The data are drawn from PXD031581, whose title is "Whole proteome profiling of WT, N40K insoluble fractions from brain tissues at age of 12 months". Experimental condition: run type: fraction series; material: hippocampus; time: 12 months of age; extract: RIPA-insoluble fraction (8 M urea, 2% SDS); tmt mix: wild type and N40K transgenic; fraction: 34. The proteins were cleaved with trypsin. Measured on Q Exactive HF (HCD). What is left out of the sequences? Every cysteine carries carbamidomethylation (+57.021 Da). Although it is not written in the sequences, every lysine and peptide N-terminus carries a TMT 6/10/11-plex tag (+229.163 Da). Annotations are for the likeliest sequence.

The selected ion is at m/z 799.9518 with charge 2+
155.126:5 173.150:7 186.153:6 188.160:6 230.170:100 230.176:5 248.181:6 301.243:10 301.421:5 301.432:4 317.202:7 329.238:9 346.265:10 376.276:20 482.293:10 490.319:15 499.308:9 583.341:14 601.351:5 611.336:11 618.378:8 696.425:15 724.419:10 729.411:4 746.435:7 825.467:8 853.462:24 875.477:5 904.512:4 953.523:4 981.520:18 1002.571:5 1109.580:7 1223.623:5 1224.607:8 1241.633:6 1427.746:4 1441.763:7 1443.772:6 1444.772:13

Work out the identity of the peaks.
ion	m/z
y1 +K	376.276
y2 +N	490.319
y3 +Q	618.378
y4 +Q	746.435
y5 +E	875.477
b1 +V	329.238
b2 +H(+15.99)	482.293
b3 +E	611.336
b4 +L	724.419
b5 +E	853.462
b6 +Q	981.520
b7 +Q	1109.580
b8 +N	1223.623
y3-NH3	601.351
y4-NH3	729.411
a1	301.243
a3	583.341
a4	696.425
a5	825.467
a6	953.523
whole tag	230.170

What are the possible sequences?
VH(+15.99)ELEQQNK
ID confidence: 90%

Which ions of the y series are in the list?
y1, y2, y3, y4 and y5.